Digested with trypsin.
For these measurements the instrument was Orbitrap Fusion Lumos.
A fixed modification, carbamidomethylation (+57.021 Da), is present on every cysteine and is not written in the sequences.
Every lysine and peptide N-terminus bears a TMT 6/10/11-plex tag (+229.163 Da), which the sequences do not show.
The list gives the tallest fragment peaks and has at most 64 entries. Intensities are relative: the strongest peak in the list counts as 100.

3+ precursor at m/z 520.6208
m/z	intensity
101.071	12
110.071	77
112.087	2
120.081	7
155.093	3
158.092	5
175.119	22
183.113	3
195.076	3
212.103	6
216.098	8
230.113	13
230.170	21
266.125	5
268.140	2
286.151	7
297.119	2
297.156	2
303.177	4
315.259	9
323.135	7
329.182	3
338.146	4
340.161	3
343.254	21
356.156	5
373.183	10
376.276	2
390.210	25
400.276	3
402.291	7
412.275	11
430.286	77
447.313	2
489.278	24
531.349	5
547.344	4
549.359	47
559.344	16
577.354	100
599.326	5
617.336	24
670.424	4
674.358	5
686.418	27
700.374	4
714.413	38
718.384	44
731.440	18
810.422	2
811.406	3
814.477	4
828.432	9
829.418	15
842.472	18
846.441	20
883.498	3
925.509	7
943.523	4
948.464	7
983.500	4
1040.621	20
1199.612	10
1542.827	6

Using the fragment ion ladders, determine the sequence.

The precursor sits at m/z 520.6208 with charge 3+, so the neutral mass is 1558.841 Da.

From the C-terminus, the y series, with water plus one proton (19.018) as its origin:
y1 175.119: +156.101 = R
y2 303.177: +128.058 = Q
y3 390.210: +87.033 = S
y4 489.278: +99.068 = V
y5 617.336: +128.058 = Q
y6 718.384: +101.048 = T
y7 846.441: +128.057 = Q
y8 983.500: +137.059 = H
Last y -> MH+ (whole peptide): 576.35 = an unread stretch

The b series is read from the N-terminus and starts from a proton (1.007):
b1 343.254: +342.247 = L/I with the terminal +229.16
b2 430.286: +87.032 = S
b3 577.354: +147.068 = F
b4 714.413: +137.059 = H
b5 842.472: +128.059 = Q
b6 943.523: +101.051 = T

The matched peptide is LSFHQTQVSQR, calculated mass 1558.842 Da. Note that the steps do not separate L from I.

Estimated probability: 0.99
What each peak is: b3 at 577.35, b2 at 430.29, H immonium at 110.07, a3 at 549.36, y6 at 718.38, b4 at 714.41, a4 at 686.42, y3 at 390.21, y5 at 617.34, y4 at 489.28, y1 at 175.12, tag ion at 230.17, b1 at 343.25, y7 at 846.44, b5 at 842.47, b3-H2O at 559.34, y7-NH3 at 829.42, int QT at 230.11, Q immonium at 101.07, b2-H2O at 412.28, y3-NH3 at 373.18, a1 at 315.26, y7-H2O at 828.43, int SQ at 216.10, y2-NH3 at 286.15, a2 at 402.29, b6-H2O at 925.51, F immonium at 120.08, int QT-H2O at 212.10, y5-H2O at 599.33, y1-NH3 at 158.09, int HQ at 266.13, y2 at 303.18, y6-H2O at 700.37, b6 at 943.52, y8 at 983.50, a5 at 814.48, int TQV at 329.18, R-NH3 immonium at 112.09